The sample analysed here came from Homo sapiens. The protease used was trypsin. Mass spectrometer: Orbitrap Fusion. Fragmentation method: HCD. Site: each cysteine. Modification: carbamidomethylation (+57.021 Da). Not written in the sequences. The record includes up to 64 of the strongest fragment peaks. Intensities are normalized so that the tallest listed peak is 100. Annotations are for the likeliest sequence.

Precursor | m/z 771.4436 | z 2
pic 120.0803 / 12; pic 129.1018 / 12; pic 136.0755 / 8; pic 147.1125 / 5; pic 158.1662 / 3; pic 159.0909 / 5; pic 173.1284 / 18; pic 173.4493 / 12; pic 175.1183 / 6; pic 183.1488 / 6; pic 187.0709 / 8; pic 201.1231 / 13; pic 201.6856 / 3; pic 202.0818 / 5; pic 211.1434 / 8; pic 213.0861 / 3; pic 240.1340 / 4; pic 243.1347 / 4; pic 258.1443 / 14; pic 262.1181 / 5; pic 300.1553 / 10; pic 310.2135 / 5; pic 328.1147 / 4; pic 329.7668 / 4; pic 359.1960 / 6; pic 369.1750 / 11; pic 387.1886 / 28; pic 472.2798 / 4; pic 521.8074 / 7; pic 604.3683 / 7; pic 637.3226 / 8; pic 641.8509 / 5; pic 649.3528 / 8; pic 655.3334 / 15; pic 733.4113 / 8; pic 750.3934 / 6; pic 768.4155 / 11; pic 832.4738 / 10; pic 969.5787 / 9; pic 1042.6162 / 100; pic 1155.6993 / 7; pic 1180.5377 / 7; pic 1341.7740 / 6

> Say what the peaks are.
147.1125 y1, 604.3683 y5, 733.4113 y6, 832.4738 y7, 1042.6162 y9, 521.8074 y9²⁺, 1155.6993 y10, 1341.7740 y12, 201.1231 b2, 258.1443 b3, 387.1886 b4, 129.1018 y1-H2O, 240.1340 b3-H2O, 369.1750 b4-H2O, 173.1284 a2, 183.1488 int IP-CO, 187.0709 int GE, 211.1434 int IP, 243.1347 int EI, 300.1553 int LGE, 310.2135 int PIV, 655.3334 int PIVESE

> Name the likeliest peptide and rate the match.
SLGEIPIVESEIKK - 99%

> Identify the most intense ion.
m/z 1042.6162 is due to y9, that is, the last 9 residues (PIVESEIKK), charge 1+.

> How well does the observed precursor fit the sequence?
We calculate m/z 771.4429, so the error is +0.9 ppm.

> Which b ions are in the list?
b2, b3 and b4.